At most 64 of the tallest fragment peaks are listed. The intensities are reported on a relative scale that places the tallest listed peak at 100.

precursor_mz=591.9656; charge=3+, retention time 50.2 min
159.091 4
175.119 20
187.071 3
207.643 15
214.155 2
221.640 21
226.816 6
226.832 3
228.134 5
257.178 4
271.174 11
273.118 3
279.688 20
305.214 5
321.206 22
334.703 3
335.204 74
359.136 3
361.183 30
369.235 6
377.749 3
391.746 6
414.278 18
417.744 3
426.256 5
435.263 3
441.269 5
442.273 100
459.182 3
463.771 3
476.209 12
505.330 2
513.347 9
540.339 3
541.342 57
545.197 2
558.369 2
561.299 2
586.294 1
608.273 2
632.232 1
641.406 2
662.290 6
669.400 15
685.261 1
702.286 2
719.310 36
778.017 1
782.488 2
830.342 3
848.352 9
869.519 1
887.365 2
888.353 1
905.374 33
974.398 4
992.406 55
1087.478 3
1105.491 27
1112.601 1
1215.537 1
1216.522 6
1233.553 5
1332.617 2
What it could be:
#1 [TMTpro]-HVQLSGEGWDADR (confidence 0.99)
Elemental formula: C70[13C]7H117N21[15N]2O25
Error: -0.9 ppm
Bonds covered: 11 of 12
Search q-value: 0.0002
Measured neutral mass: 1772.875 Da
Ion assignments: 442.273 b1; 335.204 b3++; 541.342 b2; 992.406 y9; 719.310 y6; 905.374 y8; 361.183 y3; 1105.491 y10; 221.640 b1++; 175.119 y1; 414.278 a1; 669.400 b3; 476.209 y4; 271.174 b2++; 513.347 a2; 848.352 y7; 391.746 b4++; 662.290 y5; 1216.522 y11-NH3; 426.256 b5-H2O++; 1233.553 y11; 305.214 intact tag; 228.134 int VQ; 974.398 y9-H2O; 159.091 Imm-W; 187.071 int GE; 1087.478 y10-H2O; 273.118 y2-NH3; 463.771 b6++; 830.342 y7-H2O; 359.136 int GWD; 435.263 b5++; 459.182 y4-NH3; 608.273 y11-H2O++; 702.286 y6-NH3; 1332.617 y12; 782.488 b4; 887.365 y8-H2O; 641.406 a3; 1215.537 y11-H2O; 888.353 y8-NH3; 586.294 p-NH3+++; 869.519 b5; 1112.601 b8

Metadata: The digesting enzyme was trypsin. Instrument: Orbitrap Fusion Lumos.